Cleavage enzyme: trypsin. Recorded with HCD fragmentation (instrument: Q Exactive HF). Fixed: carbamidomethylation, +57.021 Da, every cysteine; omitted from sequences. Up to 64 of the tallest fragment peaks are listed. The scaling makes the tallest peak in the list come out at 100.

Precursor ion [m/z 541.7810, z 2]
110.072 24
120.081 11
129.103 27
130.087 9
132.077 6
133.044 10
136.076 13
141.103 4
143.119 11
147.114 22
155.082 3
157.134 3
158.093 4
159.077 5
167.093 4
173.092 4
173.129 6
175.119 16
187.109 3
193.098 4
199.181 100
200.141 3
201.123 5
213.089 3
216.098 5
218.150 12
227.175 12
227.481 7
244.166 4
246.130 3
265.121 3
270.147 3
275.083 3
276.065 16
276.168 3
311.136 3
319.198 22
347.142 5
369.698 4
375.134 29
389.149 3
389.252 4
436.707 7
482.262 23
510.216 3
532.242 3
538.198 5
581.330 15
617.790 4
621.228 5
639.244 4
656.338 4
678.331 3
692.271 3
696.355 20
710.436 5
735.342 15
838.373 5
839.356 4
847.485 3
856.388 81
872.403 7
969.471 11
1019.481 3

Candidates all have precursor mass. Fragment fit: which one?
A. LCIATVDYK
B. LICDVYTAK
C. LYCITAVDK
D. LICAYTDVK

Answer: B
Matched b and y ions per candidate: 3 for A, 9 for B, 2 for C and 5 for D.

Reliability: confident
Assigned peaks:
mz,ion
129.103,y1-H2O
130.087,y1-NH3
133.044,immonium C(cam)
136.076,immonium Y
147.114,y1
155.082,int TA-H2O
173.092,int TA
199.181,a2
200.141,y2-H2O
201.123,y2-NH3
218.150,y2
227.175,b2
265.121,int YT
276.065,int CD
319.198,y3
375.134,int CDV
389.149,int ICD
482.262,y4
538.198,int CDVY
581.330,y5
696.355,y6
838.373,y7-H2O
839.356,y7-NH3
856.388,y7
969.471,y8